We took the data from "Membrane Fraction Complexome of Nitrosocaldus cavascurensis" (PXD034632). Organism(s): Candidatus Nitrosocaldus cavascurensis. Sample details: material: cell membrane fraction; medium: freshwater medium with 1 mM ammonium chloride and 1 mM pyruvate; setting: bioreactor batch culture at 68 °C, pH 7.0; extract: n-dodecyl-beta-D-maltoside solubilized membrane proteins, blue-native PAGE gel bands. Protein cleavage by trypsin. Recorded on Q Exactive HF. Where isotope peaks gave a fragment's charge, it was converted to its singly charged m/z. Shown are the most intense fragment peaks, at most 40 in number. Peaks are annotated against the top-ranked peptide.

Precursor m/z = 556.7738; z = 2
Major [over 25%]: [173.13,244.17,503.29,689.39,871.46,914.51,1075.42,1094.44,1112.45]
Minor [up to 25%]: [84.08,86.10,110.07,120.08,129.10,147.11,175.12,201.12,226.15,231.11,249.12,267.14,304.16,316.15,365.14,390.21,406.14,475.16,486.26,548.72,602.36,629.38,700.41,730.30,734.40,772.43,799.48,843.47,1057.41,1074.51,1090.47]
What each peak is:
y4: 503.29
y6: 689.39
immonium L/I: 86.10
b3-H2O: 406.14
y3: 390.21
y5: 602.36
a2: 249.12
y7-CH4SO: 772.43
y1: 175.12
immonium F: 120.08
Interpretation: EFM[Oxidation]SVLTNR
How sure: confident
Elemental formula: C47H77N13O16S
Error: -0.1 ppm
Backbone bonds with an ion: 5 of 8
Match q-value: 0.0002
Protein: Putative radical SAM domain protein (NCAV_0882, A0A2K5AR36)
Taxon: Candidatus Nitrosocaldus
Precursor neutral mass: 1111.533 Da
Residues the ladder does not order: E1-M3, T7-N8